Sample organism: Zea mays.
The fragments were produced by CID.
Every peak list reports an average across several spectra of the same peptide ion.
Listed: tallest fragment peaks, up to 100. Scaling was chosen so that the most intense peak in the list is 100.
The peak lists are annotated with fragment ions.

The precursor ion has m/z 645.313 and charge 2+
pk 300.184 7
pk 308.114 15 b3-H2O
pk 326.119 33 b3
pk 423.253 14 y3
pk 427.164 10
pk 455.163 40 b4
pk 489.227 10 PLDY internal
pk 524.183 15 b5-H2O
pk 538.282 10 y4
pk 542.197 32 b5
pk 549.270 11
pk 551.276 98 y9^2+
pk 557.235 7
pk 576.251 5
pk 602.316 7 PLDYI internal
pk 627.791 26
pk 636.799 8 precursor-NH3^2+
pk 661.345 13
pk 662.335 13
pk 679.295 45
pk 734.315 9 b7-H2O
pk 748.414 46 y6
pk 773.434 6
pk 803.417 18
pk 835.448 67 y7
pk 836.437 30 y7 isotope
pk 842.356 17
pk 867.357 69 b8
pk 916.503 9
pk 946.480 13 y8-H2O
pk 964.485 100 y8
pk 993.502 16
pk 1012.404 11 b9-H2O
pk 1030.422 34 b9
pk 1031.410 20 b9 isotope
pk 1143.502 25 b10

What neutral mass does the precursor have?
1288.611 Da, where the mass equals 2 times (m/z − 1.00728).

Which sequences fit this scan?
1. GMHESPLDYIK (0.99)

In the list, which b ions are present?
b3, b4, b5, b8, b9 and b10.

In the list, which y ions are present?
y3, y4, y6, y7, y8 and y9.

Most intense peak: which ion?
Assignment for m/z 964.485: y8, i.e. the last 8 residues (ESPLDYIK), charge 1+.

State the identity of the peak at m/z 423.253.
The ion observed at m/z 423.253 is y3. It represents the last 3 residues (YIK), charge 1+.